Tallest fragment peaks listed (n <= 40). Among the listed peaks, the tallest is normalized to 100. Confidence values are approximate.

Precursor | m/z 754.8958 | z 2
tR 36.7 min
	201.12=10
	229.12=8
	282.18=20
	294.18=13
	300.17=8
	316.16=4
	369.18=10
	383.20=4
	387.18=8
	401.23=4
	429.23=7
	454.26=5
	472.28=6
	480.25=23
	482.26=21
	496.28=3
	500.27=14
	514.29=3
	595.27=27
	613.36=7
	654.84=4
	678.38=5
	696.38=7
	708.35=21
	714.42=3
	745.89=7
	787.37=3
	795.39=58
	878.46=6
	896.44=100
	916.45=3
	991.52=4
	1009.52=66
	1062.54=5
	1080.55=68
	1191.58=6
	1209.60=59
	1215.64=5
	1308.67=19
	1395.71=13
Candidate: LSVEALTSLDGEFK [0.99]
Modifications: none
Elemental formula: C67H109N15O24
Monoisotopic mass: 1507.7770 Da
Measured neutral mass: 1507.777 Da
Order not fixed by the main ion series: G11-E12, F13-K14
Peak labels:
ion	m/z
y2	294.18
y4	480.25
y5	595.27
y6	708.35
y7	795.39
y8	896.44
y9	1009.52
y10	1080.55
y11	1209.60
y12	1308.67
y12 2+	654.84
y13	1395.71
b2	201.12
b4	429.23
b5	500.27
b6	613.36
b7	714.42
y9-H2O	991.52
y10-H2O	1062.54
y11-H2O	1191.58
b3-H2O	282.18
b5-H2O	482.26
b7-H2O	696.38
a5	472.28
p-H2O 2+	745.89
int. VE	229.12

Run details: Sample species: Dicentrarchus labrax. Experimental condition: run type: pooled QC. The digestion used trypsin. The spectra were recorded on TripleTOF 5600.